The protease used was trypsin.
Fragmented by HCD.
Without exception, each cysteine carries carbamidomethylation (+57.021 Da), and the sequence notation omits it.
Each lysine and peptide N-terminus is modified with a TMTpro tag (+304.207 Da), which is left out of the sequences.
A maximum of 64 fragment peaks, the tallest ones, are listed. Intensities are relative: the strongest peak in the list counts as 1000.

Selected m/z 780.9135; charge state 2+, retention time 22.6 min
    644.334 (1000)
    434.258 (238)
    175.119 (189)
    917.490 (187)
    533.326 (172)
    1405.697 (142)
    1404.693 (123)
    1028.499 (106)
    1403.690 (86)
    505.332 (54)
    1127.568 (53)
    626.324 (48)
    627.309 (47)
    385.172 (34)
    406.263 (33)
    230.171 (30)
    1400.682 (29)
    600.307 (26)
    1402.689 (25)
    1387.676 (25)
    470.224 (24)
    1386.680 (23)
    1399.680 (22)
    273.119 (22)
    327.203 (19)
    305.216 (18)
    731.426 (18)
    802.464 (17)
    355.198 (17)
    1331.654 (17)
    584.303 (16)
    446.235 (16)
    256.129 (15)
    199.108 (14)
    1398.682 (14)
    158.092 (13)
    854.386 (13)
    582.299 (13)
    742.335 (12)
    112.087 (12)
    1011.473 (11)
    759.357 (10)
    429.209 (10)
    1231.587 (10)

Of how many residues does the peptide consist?
It has 12 residues.

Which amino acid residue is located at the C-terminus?
Arginine, written R.

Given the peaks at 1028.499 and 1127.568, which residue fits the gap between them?
The distance between the peaks is 99.069, which fits the residue mass of valine (V), 99.068.

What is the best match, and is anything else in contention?
EVPTADPTGVDR
Estimated probability: 0.99

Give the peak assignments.
112.09 = immonium R-NH3, 158.09 = y1-NH3, 175.12 = y1, 199.11 = internal PT, 256.13 = internal PTG, 273.12 = y2-NH3, 305.22 = intact tag, 355.20 = internal PTGV, 385.17 = internal PTAD, 406.26 = a1, 429.21 = y4-NH3, 434.26 = b1, 446.24 = y4, 470.22 = internal PTGVD, 505.33 = a2, 533.33 = b2, 626.32 = y6-H2O, 627.31 = y6-NH3, 644.33 = y6, 731.43 = b4, 742.34 = y7-NH3, 759.36 = y7, 802.46 = b5, 917.49 = b6, 1011.47 = y10-NH3, 1028.50 = y10, 1127.57 = y11

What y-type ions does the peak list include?
y1, y4, y6, y7, y10 and y11.